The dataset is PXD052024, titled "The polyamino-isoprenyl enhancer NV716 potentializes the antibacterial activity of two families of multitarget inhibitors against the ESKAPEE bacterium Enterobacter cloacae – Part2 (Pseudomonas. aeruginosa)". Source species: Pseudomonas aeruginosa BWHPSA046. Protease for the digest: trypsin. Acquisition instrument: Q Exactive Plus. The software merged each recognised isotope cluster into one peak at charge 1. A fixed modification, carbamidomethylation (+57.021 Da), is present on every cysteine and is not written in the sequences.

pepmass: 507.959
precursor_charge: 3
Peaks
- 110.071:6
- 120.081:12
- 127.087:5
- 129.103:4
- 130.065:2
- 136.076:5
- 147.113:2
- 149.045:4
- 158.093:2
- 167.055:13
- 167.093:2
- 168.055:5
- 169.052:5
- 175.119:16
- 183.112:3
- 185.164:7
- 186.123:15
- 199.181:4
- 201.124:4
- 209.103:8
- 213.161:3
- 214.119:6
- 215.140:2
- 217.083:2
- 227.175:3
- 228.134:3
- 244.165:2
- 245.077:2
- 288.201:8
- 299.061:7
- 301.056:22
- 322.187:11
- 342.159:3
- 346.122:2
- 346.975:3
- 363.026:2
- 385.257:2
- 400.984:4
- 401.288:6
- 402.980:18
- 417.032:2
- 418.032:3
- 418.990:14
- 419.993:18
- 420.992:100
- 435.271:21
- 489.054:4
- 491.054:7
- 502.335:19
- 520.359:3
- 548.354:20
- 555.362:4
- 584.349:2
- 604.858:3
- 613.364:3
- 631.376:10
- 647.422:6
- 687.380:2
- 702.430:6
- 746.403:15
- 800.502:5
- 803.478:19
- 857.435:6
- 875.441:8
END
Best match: AHILIVEDETIIR
Match confidence: high
Modifications: none; Backbone bonds with an ion: 11 of 12; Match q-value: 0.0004; Measured neutral mass: 1520.855 Da
Annotation: immonium H (110.07), y1-NH3 (158.09), y1 (175.12), b2 (209.10), y2 (288.20), b3 (322.19), internal DET (346.12), y3 (401.29), b4 (435.27), y4 (502.34), a5 (520.36), b5 (548.35), y5-H2O (613.36), y5 (631.38), b6 (647.42), y6 (746.40), y7-H2O (857.44), y7 (875.44)